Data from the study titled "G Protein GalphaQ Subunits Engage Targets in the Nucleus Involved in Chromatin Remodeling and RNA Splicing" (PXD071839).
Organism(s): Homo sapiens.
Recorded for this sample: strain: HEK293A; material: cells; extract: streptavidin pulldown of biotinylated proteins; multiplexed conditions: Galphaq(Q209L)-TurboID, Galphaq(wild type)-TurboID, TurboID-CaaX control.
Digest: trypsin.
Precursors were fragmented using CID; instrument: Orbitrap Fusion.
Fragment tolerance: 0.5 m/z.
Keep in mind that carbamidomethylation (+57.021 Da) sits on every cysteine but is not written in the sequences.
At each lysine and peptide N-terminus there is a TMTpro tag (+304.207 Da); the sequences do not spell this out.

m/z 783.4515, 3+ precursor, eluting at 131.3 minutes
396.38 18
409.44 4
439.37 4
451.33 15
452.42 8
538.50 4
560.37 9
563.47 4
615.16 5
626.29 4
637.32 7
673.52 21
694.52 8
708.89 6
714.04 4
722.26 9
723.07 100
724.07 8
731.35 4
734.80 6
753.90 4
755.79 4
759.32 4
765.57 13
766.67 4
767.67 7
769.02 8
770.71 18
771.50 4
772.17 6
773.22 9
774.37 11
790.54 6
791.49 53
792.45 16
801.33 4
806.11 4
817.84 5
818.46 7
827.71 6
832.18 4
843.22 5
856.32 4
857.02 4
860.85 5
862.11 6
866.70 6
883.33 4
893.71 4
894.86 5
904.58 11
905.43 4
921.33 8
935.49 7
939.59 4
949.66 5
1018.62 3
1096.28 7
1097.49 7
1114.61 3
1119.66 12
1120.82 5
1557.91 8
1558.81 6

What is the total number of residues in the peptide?
A total of 15 residues.

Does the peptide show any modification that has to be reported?
Negative.

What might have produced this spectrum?
RELDSITPEVLPGWK
Confidence: firm, 99%
Alternatives: none close

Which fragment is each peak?
723.07 is b10 2+; 791.49 is y4; 673.52 is b9 2+; 396.38 is y4 2+; 770.71 is b11-H2O 2+; 792.45 is y4 isotope; 451.33 is y1; 1119.66 is b7; 904.58 is y5; 774.37 is y4-NH3; 560.37 is b7 2+; 1557.91 is b11; 694.52 is y3; 637.32 is y2; 818.46 is b4; 1558.81 is b11 isotope; 790.54 is a4; 949.66 is b14 2+; 1120.82 is b7 isotope; 1018.62 is b6

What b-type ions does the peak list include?
b4, b6, b7, b9, b10, b11 and b14.